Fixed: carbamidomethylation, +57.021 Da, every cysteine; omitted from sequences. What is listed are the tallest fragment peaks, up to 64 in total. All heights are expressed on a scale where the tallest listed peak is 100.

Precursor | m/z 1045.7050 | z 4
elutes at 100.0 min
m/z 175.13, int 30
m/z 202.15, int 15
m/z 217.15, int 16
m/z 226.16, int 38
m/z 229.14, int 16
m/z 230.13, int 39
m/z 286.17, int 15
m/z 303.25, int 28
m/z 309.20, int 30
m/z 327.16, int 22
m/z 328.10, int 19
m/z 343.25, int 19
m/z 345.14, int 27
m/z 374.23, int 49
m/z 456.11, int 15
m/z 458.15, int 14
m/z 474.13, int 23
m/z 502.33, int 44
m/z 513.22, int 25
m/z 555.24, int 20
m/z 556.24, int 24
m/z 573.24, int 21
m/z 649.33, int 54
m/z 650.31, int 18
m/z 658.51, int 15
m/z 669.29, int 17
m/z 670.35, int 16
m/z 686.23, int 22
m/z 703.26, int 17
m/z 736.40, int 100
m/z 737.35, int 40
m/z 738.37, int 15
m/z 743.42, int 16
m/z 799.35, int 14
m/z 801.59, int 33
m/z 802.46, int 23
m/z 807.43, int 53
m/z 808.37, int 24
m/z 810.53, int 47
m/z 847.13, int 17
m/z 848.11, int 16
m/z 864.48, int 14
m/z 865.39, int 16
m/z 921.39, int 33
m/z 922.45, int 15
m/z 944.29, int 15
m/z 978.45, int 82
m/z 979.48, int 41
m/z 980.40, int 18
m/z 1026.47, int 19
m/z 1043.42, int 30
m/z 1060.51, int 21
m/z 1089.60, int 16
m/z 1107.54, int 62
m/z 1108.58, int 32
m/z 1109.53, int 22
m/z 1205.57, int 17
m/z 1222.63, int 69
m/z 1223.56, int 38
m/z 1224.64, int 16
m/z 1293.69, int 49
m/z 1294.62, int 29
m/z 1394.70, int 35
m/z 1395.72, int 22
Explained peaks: 175.13 y1, 217.15 b2, 286.17 b3-H2O or y2-NH3, 303.25 y2, 374.23 y3, 502.33 y4, 649.33 y5, 650.31 y5 iso1, 736.40 y6, 737.35 y6 iso1, 807.43 y7, 808.37 y7 iso1, 810.53 y15++, 921.39 y8, 922.45 y8 iso1, 944.29 b9-NH3, 978.45 y9, 979.48 y9 iso1, 1043.42 b10-NH3, 1060.51 b10, 1089.60 y10-H2O, 1107.54 y10, 1108.58 y10 iso1, 1205.57 y11-NH3, 1222.63 y11, 1223.56 y11 iso1, 1293.69 y12, 1294.62 y12 iso1, 1394.70 y13, 1395.72 y13 iso1
First choice: DTSNNNNSNVNDEDNDLLTQDNNPQTADEGNASFQAQR, fairly high, 90%
Modified residues: none
Chemical formula: C163H251N55O75
Error: +9.4 ppm
Share of listed intensity explained: 62%
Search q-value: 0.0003
From protein: DNA-binding protein RAP1 (RAP1, P11938)
Position in protein: 310-347

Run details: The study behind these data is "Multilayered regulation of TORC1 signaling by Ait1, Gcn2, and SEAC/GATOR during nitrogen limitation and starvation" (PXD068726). The specimen is from Saccharomyces cerevisiae. Proteolytic enzyme: trypsin. Spectra from Orbitrap Fusion Lumos. The fragment scans are low resolution (about ±0.5 m/z).